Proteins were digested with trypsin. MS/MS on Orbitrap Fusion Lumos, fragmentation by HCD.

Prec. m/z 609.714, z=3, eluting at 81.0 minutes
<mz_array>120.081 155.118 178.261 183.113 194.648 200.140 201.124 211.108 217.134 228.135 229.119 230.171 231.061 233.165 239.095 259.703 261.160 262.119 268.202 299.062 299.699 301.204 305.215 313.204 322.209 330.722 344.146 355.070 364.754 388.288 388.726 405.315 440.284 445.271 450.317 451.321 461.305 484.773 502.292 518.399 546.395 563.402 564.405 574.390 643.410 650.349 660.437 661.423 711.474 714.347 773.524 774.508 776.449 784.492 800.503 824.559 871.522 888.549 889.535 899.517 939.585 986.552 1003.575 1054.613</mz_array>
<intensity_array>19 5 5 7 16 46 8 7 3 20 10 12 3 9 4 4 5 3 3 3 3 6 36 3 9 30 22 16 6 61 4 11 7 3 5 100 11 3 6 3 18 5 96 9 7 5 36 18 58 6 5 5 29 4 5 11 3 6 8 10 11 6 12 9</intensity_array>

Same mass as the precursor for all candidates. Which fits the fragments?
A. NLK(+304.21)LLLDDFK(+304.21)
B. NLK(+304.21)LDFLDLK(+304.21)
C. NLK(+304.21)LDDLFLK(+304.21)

NLK(+304.21)LDDLFLK(+304.21), option C. How many b and y ions does each candidate match? 8 for A, 10 for B and 14 for C.

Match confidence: very high, 99%
Fragment assignments: y1 = 451.321, y2 = 564.405, y3 = 711.474, a2 = 200.140, intact tag = 305.215, b3 = 660.437, b3(2+) = 330.722, int(K(+304.21)LDD) = 776.449, int(LDD) = 344.146, b2 = 228.135, immonium F = 120.081, int(K(+304.21)LD) = 661.423, y2-H2O = 546.395, b6 = 1003.575, y5 = 939.585, y4 = 824.559, int(LD) = 229.119, int(LF-CO) = 233.165, b3-NH3(2+) = 322.209, y6 = 1054.613, int(LD-CO) = 201.124, b3-NH3 = 643.410, b2-NH3 = 211.108, b6(2+) = 502.292, b6-NH3 = 986.552, b5 = 888.549, y8(2+) = 800.503, b4 = 773.524, int(LF) = 261.160, int(LK(+304.21)LD) = 774.508, b5-NH3 = 871.522, int(DD) = 231.061